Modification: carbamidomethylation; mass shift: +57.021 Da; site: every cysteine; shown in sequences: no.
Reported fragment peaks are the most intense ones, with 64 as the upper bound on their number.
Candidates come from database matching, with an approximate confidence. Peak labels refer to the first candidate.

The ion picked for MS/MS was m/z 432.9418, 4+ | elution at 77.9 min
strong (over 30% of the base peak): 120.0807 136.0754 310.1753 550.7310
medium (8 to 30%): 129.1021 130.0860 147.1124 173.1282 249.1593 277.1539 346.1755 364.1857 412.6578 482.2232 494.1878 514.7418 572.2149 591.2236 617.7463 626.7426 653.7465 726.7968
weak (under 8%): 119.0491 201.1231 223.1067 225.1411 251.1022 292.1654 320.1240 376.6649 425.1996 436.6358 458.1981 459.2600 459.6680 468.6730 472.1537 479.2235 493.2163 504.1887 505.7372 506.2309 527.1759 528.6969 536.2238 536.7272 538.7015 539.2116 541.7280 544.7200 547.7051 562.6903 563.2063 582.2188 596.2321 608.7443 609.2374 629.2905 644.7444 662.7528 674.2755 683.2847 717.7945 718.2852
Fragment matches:
ion	m/z
Imm-F	120.08
y1-H2O	129.10
y1-NH3	130.09
Imm-Y	136.08
y1	147.11
internal SI-CO	173.13
internal SI	201.12
internal YS-CO	223.11
a2	249.16
internal YS	251.10
b2	277.15
y2-H2O	292.17
y2	310.18
internal FGD	320.12
b3-H2O	346.18
b3	364.19
y3	425.20
b4-H2O	459.26
y8-H2O^2	459.67
y8^2	468.67
y4	482.22
y9^2	504.19
y10-H2O^2	538.70
y10^2	547.71
y11-H2O^2	582.22
y11^2	591.22
y12^2	626.74
y5	629.29
y13-H2O^2	674.28
y13^2	683.28
y14-H2O^2	717.79
y14-NH3^2	718.29
y14^2	726.80
Putative IDs:
- LYSIASSAPGDFGDYK with a calcium ion in place of two protons (+37.947 Da) (unlocalised) (confidence 90%)
Protein match: Ferredoxin--NADP reductase, chloroplastic (AXG93_3612s1120, A0A176WBD1); Organism: Marchantia polymorpha; Measured neutral mass: 1727.738 Da

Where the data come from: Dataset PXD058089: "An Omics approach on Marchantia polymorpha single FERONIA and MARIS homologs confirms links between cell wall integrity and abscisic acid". Sample species: Marchantia polymorpha. The proteins were cleaved with trypsin. The mass spectrometer used was Q Exactive Plus, with HCD as the fragmentation method.